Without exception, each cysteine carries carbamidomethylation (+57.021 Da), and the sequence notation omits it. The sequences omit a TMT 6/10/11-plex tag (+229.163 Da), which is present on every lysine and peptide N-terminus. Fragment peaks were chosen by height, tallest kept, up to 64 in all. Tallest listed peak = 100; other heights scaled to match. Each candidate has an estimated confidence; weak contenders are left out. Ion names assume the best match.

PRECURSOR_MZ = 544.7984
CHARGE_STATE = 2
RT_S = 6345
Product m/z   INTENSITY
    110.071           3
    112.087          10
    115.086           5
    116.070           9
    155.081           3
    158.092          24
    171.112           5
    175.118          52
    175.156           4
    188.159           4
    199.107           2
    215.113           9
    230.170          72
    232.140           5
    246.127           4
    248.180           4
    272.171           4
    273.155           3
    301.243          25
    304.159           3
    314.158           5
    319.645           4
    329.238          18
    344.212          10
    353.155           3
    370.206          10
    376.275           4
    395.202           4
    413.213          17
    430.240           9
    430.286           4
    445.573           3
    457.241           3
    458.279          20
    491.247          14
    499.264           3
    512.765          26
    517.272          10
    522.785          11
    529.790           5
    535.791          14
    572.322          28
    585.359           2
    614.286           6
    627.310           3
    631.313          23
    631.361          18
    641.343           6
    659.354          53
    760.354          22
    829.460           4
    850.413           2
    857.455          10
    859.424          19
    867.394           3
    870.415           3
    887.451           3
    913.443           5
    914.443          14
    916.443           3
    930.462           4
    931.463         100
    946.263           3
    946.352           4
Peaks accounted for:
112.087 Imm-R-17
158.092 y1-17
171.112 PT-28 internal
175.118 y1
199.107 PT internal
215.113 y2-17
230.170 whole tag
232.140 y2
301.243 a1
329.238 b1
413.213 y4-17
430.240 y4
430.286 a2
458.279 b2
499.264 y5-18
517.272 y5
535.791 prec-18(2+)
572.322 b3
614.286 y6-17
631.313 y6
631.361 a4
641.343 b4-18
659.354 b4
760.354 y7
829.460 a6
857.455 b6
Hits:
1. VENSPTGR	0.99
Modifications: only the fixed ones
Monoisotopic mass: 1087.5825 Da
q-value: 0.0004
Protein: Peptidyl-prolyl cis-trans isomerase (CHLRE_12g495951v5, A8JDL5)
Residues: 177-184

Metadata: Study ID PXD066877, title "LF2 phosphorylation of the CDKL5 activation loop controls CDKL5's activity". Organism of origin: Chlamydomonas reinhardtii. Flagella proteins separated by SDS-PAGE, in-gel trypsin digestion, TMT 6-plex labelling, high-pH reversed-phase fractionation (8 fractions) or Fe-NTA phosphopeptide enrichment; nanoLC C18 on Q Exactive Plus or Orbitrap Fusion. Sample conditions: method: TMT 6-plex, Q Exactive Plus. enzyme=trypsin. For these spectra the fragmentation method was HCD.